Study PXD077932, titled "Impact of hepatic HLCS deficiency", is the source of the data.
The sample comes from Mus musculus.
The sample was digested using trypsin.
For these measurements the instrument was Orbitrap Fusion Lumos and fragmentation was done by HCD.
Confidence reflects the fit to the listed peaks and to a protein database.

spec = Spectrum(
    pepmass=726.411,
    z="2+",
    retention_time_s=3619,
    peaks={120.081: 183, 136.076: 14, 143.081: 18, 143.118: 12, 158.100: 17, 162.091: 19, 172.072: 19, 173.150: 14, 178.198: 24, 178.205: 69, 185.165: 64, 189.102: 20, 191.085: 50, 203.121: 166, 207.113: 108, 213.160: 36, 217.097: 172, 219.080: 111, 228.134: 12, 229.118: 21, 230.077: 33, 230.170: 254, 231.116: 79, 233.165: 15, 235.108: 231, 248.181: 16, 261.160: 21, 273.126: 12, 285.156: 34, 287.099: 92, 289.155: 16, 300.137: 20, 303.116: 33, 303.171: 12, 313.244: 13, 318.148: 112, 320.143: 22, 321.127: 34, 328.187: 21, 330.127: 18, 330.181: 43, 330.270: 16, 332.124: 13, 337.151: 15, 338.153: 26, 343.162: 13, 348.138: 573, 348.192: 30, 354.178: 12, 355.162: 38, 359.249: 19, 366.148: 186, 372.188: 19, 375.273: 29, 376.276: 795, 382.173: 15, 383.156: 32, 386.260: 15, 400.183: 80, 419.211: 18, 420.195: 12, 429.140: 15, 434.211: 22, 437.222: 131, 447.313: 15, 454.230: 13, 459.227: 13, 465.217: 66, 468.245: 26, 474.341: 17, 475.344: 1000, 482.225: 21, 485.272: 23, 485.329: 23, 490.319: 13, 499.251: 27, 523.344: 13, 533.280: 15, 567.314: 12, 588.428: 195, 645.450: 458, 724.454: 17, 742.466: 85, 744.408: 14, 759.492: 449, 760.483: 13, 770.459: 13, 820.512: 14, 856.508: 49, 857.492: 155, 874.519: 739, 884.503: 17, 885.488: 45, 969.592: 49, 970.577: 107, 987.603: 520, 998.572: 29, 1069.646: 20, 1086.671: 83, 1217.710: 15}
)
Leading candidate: FSMVIDNGIVK[TMT6plex] (near certain)
Molecular formula: C63[13C]4H111N14[15N]O18S
Calculated monoisotopic mass: 1450.8057 Da
Explained intensity: 87%
Cleavages seen: 9 of 10
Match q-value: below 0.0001
Taxon: Mus musculus
Observed mass: 1450.807 Da
Order taken from the database: F1-S2
Peak assignments:
475.34	y2
376.28	y1
874.52	y6
348.14	b3-H2O
987.60	y7
645.45	y4
759.49	y5
230.17	whole tag
235.11	b2
588.43	y3
366.15	b3
120.08	imm. F
217.10	b2-H2O
203.12	int(MV-CO)
857.49	y6-NH3
437.22	a4
318.15	int(SMV)
219.08	int(SM)
207.11	a2
970.58	y7-NH3
287.10	int(DNG)
742.47	y5-NH3
1086.67	y8
400.18	int(IDNG)
231.12	int(MV)
465.22	b4
185.17	int(VI-CO)
191.09	int(SM-CO)
969.59	y7-H2O
856.51	y6-H2O
213.16	int(VI)
285.16	int(NGI)
230.08	int(DN)
338.15	a3
229.12	int(ID)
328.19	int(VID)
300.14	int(SMV-H2O)
1069.65	y8-NH3
172.07	int(NG)
359.25	y1-NH3
1217.71	y9
343.16	int(IDN)
459.23	int(MVID)